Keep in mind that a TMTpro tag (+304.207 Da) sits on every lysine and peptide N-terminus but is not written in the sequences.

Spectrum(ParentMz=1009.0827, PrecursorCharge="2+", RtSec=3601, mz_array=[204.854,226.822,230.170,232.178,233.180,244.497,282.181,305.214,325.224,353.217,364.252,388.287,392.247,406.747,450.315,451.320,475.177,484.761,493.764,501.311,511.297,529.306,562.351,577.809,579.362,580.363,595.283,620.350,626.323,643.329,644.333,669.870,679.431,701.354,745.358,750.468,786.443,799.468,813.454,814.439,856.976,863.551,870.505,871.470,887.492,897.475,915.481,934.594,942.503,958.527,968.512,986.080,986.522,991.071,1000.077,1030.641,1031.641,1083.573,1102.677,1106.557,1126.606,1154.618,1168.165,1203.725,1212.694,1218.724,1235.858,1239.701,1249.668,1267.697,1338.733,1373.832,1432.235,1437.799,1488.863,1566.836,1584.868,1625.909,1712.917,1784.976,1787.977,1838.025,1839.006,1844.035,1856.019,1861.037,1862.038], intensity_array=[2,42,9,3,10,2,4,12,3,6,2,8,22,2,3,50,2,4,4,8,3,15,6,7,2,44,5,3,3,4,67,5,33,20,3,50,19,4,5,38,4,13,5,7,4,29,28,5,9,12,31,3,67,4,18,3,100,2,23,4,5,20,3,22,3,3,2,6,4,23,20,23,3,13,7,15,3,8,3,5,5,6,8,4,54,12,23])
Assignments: y(1) 451.320; y(2) 580.363; y(3) 679.431; y(4) 750.468; y(5) 863.551; y(6) 934.594; y(7) 1031.641; y(8) 1102.677; y(9) 1203.725; y(11) 1373.832; y(12) 1488.863; y(13) 1625.909; b(1) 392.247; b(2) 529.306; b(3) 644.333; b(4) 701.354; b(5) 814.439; b(6) 915.481; b(7) 986.522; b(7)++ 493.764; b(8) 1083.573; b(9) 1154.618; b(9)++ 577.809; b(10) 1267.697; b(11) 1338.733; b(11)++ 669.870; b(12) 1437.799; b(13) 1566.836; y(2)-H2O 562.351; b(2)-H2O 511.297; b(3)-H2O 626.323; b(6)-H2O 897.475; b(7)-H2O 968.512; b(7)-H2O++ 484.761; a(1) 364.252; a(2) 501.311; a(5) 786.443; a(6) 887.492; a(7) 958.527; a(10) 1239.701; p-H2O++ 1000.077; internal PAI 282.181; internal APAI 353.217; intact tag 305.214
Call: SHDGLTAPAIAVEK
Match probability: 99%
Modifications: only the fixed ones | Chemical formula: C77[13C]14H151N19[15N]4O27 | Calculated monoisotopic mass: 2016.1501 Da | Precursor error: +0.4 ppm | Explained intensity: 75% | Bond coverage: 13 of 13 | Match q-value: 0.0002 | Source protein: Large ribosomal subunit protein bL32 (rpmF, Q6MLJ4) | Taxon: Bdellovibrio bacteriovorus | Residues whose order the peaks leave open: none

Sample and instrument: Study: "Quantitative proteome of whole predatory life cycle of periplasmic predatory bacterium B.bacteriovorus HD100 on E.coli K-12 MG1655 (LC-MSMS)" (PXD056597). The sample was taken from Bdellovibrio bacteriovorus HD100. Sample conditions: strain: HD100 and K-12 MG1655; material: cell pellet; genotype: wild type; medium: Ca/HEPES buffer. The protease used was trypsin. Acquisition instrument: Orbitrap Fusion Lumos.